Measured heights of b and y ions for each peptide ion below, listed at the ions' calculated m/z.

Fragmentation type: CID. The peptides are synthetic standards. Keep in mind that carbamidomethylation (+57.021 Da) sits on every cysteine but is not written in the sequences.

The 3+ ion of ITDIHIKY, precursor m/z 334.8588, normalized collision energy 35
182.081 3 y1
215.139 3 b2
280.663 4 y4++
290.658 1 b5++
394.719 20 y6++
423.260 3 y3
445.243 100 y7++
560.319 2 y4

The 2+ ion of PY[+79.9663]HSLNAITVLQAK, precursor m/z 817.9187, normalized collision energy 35
341.090 18 b2
346.208 22 y3
386.750 6 y7++
422.269 5 y8++
432.176 8 b7++
459.293 38 y4
478.149 18 b3
479.290 9 y9++
488.718 7 b8++
539.242 9 b9++
558.361 32 y5
565.181 22 b4
579.348 18 y11++
588.776 27 b10++
645.318 22 b11++
647.878 22 y12++
659.409 60 y6
678.265 22 b5
709.347 20 b12++
744.866 45 b13++
769.392 100 y13++
772.493 62 y7
792.308 44 b6
843.530 34 y8
863.345 32 b7
957.573 48 y9
976.429 46 b8
1070.657 13 y10
1077.476 16 b9
1157.689 31 y11
1176.545 32 b10
1289.629 28 b11
1294.748 31 y12
1417.688 12 b12
1488.725 19 b13
1537.777 2 y13

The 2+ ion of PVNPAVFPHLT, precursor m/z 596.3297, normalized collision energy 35
197.128 11 b2
233.150 3 y2
311.171 47 b3
370.208 16 y3
408.224 2 b4
441.248 6 y8++
467.261 30 y4
479.261 8 b5
480.259 58 b9++
498.269 35 y9++
536.801 100 b10++
547.803 4 y10++
578.330 63 b6
614.330 67 y5
713.398 11 y6
725.398 16 b7
784.435 6 y7
822.451 2 b8
881.488 79 y8
959.510 6 b9
995.531 47 y9
1072.594 1 b10
1094.599 2 y10

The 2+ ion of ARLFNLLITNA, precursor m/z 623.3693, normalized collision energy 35
204.098 6 y2
228.146 1 b2
305.146 26 y3
341.230 2 b3
414.758 2 b7++
418.230 16 y4
471.300 14 b8++
488.298 10 b4
521.824 18 b9++
531.314 13 y5
578.846 49 b10++
587.851 8 y10++
602.341 18 b5
644.398 3 y6
715.425 15 b6
758.441 4 y7
828.509 40 b7
905.509 2 y8
941.593 100 b8
1018.593 1 y9
1042.641 25 b9

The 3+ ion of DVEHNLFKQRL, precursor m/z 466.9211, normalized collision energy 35
215.103 10 b2
272.682 2 y4++
288.203 1 y2
346.216 3 y5++
402.758 2 y6++
416.262 13 y3
428.203 17 b7++
459.780 7 y7++
528.309 59 y8++
544.357 10 y4
592.830 100 y9++
595.247 2 b5
634.331 1 b10++
642.365 2 y10++
691.425 5 y5
708.331 5 b6
804.509 2 y6
855.400 2 b7
918.552 3 y7

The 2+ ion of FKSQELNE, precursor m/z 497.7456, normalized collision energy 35
148.060 10 y1
246.134 4 b4++
262.103 48 y2
276.171 49 b2
310.656 1 b5++
363.203 7 b3
367.198 7 b6++
375.187 30 y3
424.211 33 y7++
491.261 14 b4
504.230 7 y4
620.304 41 b5
632.289 8 y5
719.321 72 y6
733.388 100 b6
847.416 70 y7